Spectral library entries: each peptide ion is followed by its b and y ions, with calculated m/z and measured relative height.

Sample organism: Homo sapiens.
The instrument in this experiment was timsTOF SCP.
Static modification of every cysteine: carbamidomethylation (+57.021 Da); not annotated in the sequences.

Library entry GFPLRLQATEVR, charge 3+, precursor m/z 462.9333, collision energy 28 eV
403.230 70 y3+
486.783 73 y8++
504.278 49 y4+
543.325 71 y9++
575.315 43 y5+
591.851 100 y10++
703.373 21 y6+
816.457 59 y7+

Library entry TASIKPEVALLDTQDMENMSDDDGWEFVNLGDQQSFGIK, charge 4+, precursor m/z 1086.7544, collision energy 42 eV
317.218 56 y3+
449.256 48 b9++
464.287 92 y4+
501.303 29 b5+
505.798 50 b10++
546.788 77 y10++
551.319 29 y5+
562.340 62 b11++
603.809 42 y11++
619.853 46 b12++
679.377 31 y6+
726.878 51 y13++
727.398 47 b7+
791.920 51 b15++
807.436 6 y7+
826.467 16 b8+
884.439 5 y15++
897.504 44 b9+
921.961 100 b17++
922.463 44 y8+
978.983 48 b18++
979.484 21 y9+
1044.503 42 b19++
1092.568 22 y10+
1123.672 18 b11+
1206.611 26 y11+
1305.680 20 y12+
1339.747 10 b13+
1382.110 43 b25++
1439.103 5 y25++
1452.748 27 y13+

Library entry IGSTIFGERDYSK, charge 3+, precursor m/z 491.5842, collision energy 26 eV
397.208 25 y3+
501.238 71 y8++
557.780 50 y9++
608.304 100 y10++
619.345 28 b6+
651.820 76 y11++
668.336 33 y5+
680.331 64 y12++
797.379 32 y6+
805.409 15 b8+
854.400 41 y7+
1001.469 31 y8+
1114.553 30 y9+
1215.600 19 y10+

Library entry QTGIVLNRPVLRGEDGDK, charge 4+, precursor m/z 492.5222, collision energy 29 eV
262.140 66 y2+
319.161 59 y3+
400.219 84 b4+
494.757 6 y9++
543.283 100 y10++
620.252 57 y6+
734.897 74 y13++
776.353 41 y7+
784.431 91 y14++
869.484 52 y16++

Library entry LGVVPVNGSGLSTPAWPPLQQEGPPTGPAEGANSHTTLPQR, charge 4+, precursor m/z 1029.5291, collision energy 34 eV
270.181 7 b3+
369.250 50 b4+
818.906 43 y16++
915.958 62 y18++
944.469 100 y19++
1008.990 51 y20++
1073.020 64 y21++
1242.117 54 y24++

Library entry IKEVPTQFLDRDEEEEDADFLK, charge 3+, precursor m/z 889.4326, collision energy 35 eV
371.229 91 b3+
470.297 76 b4+
593.329 96 y5+
708.356 91 y6+
748.331 99 y12++
837.399 49 y7+
1037.484 61 b17++
1099.000 100 y18++
1148.534 66 y19++
1213.056 93 y20++

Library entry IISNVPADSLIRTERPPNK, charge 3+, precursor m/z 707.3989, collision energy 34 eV
428.250 79 b4+
527.319 100 b5+
695.409 9 b7+
797.439 53 y14++
903.995 74 y16++
947.511 72 y17++

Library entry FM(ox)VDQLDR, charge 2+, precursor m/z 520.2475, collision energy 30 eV
394.180 66 b3+
509.206 46 b4+
531.289 61 y4+
646.315 100 y5+
892.419 53 y7+

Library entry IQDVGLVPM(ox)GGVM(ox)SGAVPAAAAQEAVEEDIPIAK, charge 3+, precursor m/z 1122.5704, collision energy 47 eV
331.234 65 y3+
357.177 95 b3+
428.287 52 y4+
456.245 58 b4+
513.267 36 b5+
541.371 38 y5+
607.319 56 y11++
626.351 50 b6+
656.398 22 y6+
671.348 40 y12++
725.419 81 b7+
785.440 67 y7+
861.949 57 y17++
911.483 100 y18++
914.483 50 y8+
969.507 37 b9+
1013.551 15 y9+
1084.589 27 y10+
1213.631 37 y11+
1321.146 64 y27++

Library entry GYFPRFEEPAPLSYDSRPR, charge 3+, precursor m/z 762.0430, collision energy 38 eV
258.156 100 y4++
545.786 89 y9++
629.831 12 y11++
630.332 41 y5+
646.309 66 b11++
746.367 52 b13++
793.395 56 y6+
832.407 90 y14++
880.427 25 y7+
1026.468 13 b8+
1055.505 35 b18++
1090.564 31 y9+
1194.558 37 b10+

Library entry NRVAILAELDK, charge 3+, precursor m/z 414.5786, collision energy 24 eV
370.220 100 b3+
441.257 73 b4+
554.341 95 b5+
575.304 94 y5+
688.388 83 y6+

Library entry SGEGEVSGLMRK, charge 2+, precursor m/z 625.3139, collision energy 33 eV
274.103 51 b3+
331.125 78 b4+
434.254 57 y3+
460.167 95 b5+
547.338 43 y4+
559.236 36 b6+
604.360 41 y5+
646.268 30 b7+
691.392 54 y6+
790.460 100 y7+
816.373 28 b9+
919.503 61 y8+
976.524 42 y9+

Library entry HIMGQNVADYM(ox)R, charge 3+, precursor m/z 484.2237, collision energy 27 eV
382.191 36 b3+
439.212 51 b4+
567.271 100 b5+
600.245 6 y4+
671.282 41 y5+
681.314 67 b6+
770.350 29 y6+

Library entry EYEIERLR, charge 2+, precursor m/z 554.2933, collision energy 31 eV
288.203 51 y2+
293.113 65 b2+
422.156 100 b3+
444.304 77 y3+
573.347 22 y4+
815.473 77 y6+
820.384 59 b6+
933.468 57 b7+